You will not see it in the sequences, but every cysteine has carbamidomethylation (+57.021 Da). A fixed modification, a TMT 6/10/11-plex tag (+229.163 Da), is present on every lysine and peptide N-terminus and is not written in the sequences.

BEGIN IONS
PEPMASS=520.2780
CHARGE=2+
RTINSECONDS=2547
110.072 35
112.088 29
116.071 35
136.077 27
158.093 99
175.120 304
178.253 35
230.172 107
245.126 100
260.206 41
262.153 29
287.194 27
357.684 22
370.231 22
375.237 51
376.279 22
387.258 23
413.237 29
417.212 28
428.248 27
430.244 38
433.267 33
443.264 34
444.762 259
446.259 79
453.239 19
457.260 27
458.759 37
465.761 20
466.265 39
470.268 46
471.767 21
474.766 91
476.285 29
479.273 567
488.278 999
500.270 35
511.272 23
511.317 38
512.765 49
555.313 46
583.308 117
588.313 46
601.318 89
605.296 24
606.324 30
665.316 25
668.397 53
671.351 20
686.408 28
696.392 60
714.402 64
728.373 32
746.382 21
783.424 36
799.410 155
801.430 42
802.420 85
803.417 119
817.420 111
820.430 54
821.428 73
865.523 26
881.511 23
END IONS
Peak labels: 175.12 y1; 262.15 y2; 375.24 y3; 476.29 y4; 287.19 b1; 665.32 b4; 158.09 y1-NH3; 245.13 y2-NH3; 511.27 prec-H2O(2+); 112.09 imm(R-NH3); 230.17 whole tag
Plausible peptides:
1. GM[Dioxidation]NTLSR: 0.40

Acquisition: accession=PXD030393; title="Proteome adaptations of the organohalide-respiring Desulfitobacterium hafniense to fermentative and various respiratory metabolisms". Sample from Desulfitobacterium hafniense DCB-2. The sample: strain: DCB-2; material: cells; extract: OFF-Gel peptide fraction; fraction: 12. The peptides come from proteins digested with trypsin. Run on Orbitrap Fusion Lumos, fragmented with HCD.